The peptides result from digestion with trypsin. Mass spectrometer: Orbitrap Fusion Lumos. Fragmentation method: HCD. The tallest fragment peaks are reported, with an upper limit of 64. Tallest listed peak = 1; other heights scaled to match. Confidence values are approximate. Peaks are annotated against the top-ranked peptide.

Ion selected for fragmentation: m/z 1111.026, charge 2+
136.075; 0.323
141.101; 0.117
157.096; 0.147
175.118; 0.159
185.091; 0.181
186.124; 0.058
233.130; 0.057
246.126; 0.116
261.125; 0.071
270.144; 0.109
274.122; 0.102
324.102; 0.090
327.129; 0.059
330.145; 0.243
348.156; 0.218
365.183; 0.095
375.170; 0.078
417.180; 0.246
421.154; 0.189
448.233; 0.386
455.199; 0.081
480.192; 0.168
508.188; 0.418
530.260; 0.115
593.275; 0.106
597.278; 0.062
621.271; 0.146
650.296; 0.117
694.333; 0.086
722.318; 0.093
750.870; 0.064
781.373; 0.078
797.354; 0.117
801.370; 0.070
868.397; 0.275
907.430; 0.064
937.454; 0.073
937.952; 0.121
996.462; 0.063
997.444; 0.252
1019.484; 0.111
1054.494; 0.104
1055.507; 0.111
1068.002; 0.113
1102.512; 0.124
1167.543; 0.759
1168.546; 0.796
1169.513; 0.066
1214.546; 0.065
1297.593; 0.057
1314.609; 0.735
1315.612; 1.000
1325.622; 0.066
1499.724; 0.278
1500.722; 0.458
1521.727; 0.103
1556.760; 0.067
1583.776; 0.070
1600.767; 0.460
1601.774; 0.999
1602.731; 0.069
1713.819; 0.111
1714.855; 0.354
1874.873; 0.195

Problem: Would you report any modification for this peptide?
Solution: Yes, the peptide is modified: carbamidomethylation on C4, carbamidomethylation on K7 and carbamidomethylation on C16.

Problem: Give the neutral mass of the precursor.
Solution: It is 2220.037 Da, since (m/z − 1.00728) × 2 gives that value.

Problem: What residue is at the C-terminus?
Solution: R, that is, arginine.

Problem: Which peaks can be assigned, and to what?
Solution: 1315.61 y11 M+1, 1168.55 y10 M+1, 1167.54 y10, 1314.61 y11, 1600.77 y13, 1500.72 y12 M+1, 508.19 b4, 448.23 y3, 136.08 Y immonium, 1499.72 y12, 868.40 y7, 997.44 y8, 330.15 b3-18, 348.16 b3, 421.15 internal PYC[+57.0215], 185.09 b2, 480.19 a4, 175.12 y1, 157.10 a2, 621.27 b5, 1102.51 precursor-17^2+, 937.95 y15^2+ M+1, 797.35 y6, 650.30 y5, 246.13 internal C[+57.0215]I-28, 593.28 a5, 1054.49 b8, 274.12 internal C[+57.0215]I, 722.32 b6, 324.10 internal YC[+57.0215], 375.17 internal C[+57.0215]IT, 937.45 y15^2+, 261.13 internal PY, 1583.78 y13-17, 907.43 b7, 1297.59 y11-17, 233.13 internal PY-28

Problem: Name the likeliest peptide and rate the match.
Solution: SPYC[+57.0215]ITK[+57.0215]FGIEAFSDC[+57.0215]LR, good, 90%

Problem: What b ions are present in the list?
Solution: b2, b3, b4, b5, b6, b7 and b8.

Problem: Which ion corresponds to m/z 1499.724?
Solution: The peak at m/z 1499.724 is the ion y12, which here means the last 12 residues (KFGIEAFSDCLR), charge 1+.

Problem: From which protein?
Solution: D-beta-hydroxybutyrate dehydrogenase, mitochondrial (Bdh1, Q80XN0), residues 206 to 223.